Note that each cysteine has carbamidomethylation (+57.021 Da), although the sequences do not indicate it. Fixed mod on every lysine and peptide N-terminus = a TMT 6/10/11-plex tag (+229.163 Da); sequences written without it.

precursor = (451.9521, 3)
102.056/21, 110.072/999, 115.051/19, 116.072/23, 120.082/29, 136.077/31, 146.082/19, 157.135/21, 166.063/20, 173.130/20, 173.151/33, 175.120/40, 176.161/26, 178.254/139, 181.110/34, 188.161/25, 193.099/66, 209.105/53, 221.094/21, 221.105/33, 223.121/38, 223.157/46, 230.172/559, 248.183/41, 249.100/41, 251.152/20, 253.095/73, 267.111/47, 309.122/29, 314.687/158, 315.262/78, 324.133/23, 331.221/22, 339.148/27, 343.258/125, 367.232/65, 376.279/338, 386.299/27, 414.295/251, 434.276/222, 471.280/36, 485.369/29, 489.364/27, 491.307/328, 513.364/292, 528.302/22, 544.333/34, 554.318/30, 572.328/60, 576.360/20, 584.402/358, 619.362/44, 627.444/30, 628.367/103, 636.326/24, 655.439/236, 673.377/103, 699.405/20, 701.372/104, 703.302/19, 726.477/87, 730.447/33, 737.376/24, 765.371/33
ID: IAVAAAHDK
ID confidence: very strong
Theoretical neutral mass: 1352.8182 Da | Error: +12.0 ppm | Intensity explained: 70% | Backbone bonds with an ion: 8 of 8 | Source protein: Phosphate butyryltransferase (Dhaf_3543, B8FQA0) | Residues: 16-24 | Taxon: Desulfitobacterium hafniense
Annotated peaks: immonium H 110.072; cleaved tag 230.172; b4 584.402; y1 376.279; y2 491.307; b3 513.364; b2 414.295; b5 655.439; y3 2+ 314.687; b1 343.258; y3 628.367; b6 726.477; a1 315.262; internal HD 253.095; internal AH 209.105; internal AH-CO 181.110; a5 627.444; a3 485.369; a2 386.299; internal AHD 324.133; y4 699.405

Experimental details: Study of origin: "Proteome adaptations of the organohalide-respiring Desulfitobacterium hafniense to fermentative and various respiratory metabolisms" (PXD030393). Sampled organism(s): Desulfitobacterium hafniense DCB-2. The sample: strain: DCB-2; material: cells; extract: OFF-Gel peptide fraction; fraction: 09. The proteins underwent trypsin digestion. The instrument in this experiment was Orbitrap Fusion Lumos; ions were fragmented by HCD.